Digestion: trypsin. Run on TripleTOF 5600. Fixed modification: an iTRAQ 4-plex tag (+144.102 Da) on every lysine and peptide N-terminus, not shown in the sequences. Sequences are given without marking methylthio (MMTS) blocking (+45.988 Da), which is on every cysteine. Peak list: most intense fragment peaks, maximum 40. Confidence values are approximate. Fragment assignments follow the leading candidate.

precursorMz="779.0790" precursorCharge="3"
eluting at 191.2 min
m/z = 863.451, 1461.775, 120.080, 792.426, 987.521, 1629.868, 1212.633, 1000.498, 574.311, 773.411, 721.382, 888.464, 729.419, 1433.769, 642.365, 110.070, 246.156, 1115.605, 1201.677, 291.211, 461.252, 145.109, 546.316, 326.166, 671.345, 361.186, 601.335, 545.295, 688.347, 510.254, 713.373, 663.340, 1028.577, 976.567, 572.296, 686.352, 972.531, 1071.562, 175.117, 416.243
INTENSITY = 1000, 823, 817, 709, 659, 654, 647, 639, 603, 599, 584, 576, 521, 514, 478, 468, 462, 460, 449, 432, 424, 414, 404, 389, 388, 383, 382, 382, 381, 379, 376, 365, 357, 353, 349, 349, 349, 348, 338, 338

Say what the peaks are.
120.080 immonium F, 145.109 cleaved tag, 175.117 y1, 246.156 y2, 361.186 y3, 546.316 a4, 574.311 b4, 671.345 y12-H2O++, 721.382 b5, 773.411 y7, 792.426 b6, 863.451 b7, 987.521 y9, 1212.633 y11

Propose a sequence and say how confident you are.
QMGLFAALFPQVDALLDDAR 99%

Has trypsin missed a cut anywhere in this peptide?
Missed cleavages: none.

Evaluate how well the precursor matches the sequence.
The error is -0.5 ppm, given a calculated m/z of 779.0794.

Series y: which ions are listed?
y1, y2, y3, y7, y9 and y11.